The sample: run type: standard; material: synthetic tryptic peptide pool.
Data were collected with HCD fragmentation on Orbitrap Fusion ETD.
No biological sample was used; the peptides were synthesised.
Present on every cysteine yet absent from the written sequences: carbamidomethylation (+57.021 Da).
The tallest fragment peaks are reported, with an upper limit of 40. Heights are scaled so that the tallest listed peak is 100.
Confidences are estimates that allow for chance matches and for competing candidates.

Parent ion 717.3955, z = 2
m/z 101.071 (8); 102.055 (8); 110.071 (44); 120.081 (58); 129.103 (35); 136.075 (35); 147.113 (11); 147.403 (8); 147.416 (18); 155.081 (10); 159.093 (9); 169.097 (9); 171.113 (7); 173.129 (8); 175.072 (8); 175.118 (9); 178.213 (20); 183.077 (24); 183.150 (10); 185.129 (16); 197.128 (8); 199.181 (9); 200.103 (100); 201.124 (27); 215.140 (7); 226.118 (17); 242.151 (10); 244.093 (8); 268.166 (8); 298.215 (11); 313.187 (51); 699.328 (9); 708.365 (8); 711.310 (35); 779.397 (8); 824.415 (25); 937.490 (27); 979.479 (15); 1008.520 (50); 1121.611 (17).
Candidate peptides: {"AQILALLKSESSSS": "90%"}
Formula: C61H108N16O23
Calculated mass: 1432.7773 Da
Share of listed intensity explained: 49%
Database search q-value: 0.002
Neutral mass: 1432.776 Da
Labelled peaks: imm. Q = 101.071 | imm. E = 102.055 | y2-H2O = 175.072 | b2-NH3 = 183.077 | internal LA = 185.129 | b2 = 200.103 | internal QI = 242.151 | internal ILA = 298.215 | b3 = 313.187 | precursor-H2O(2+) = 708.365 | y7 = 711.310 | y8 = 824.415 | y9 = 937.490 | y10 = 1008.520 | y11 = 1121.611